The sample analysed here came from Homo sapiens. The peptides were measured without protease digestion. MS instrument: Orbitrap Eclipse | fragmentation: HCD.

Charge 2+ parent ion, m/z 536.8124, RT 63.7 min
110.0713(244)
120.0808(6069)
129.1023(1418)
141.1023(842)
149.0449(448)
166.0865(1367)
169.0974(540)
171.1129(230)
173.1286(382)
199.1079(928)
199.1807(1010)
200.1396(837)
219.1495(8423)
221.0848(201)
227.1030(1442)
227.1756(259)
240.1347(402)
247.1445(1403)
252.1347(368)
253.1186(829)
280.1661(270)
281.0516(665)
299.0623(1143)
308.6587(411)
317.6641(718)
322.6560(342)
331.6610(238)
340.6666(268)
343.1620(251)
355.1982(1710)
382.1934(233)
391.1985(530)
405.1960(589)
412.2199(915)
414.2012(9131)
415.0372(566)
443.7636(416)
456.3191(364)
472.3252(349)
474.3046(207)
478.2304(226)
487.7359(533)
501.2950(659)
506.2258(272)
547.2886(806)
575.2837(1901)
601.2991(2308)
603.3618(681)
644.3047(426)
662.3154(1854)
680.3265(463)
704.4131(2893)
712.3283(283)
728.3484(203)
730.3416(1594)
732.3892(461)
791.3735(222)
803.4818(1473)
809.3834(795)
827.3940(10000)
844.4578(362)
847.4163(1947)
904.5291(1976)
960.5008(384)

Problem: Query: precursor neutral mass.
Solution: It is 1071.610 Da, since (m/z − 1.00728) × 2 gives that value.

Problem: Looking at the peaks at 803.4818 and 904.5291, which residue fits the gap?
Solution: The observed gap, 101.0473, agrees with the residue mass of threonine (T), 101.0477.

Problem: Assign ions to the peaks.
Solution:
| m/z | ion |
|---|---|
| 472.3252 | y4 |
| 603.3618 | y5 +M |
| 704.4131 | y6 +T |
| 803.4818 | y7 +V |
| 904.5291 | y8 +T |
| 501.2950 | y9(2+) +P |
| 169.0974 | b2 +AP |
| 601.2991 | b6 |
| 443.7636 | y8-18(2+) |
| 252.1347 | b3-18 |
| 141.1023 | a2 |

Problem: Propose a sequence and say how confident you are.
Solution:
1) APTVTMVRVV 99%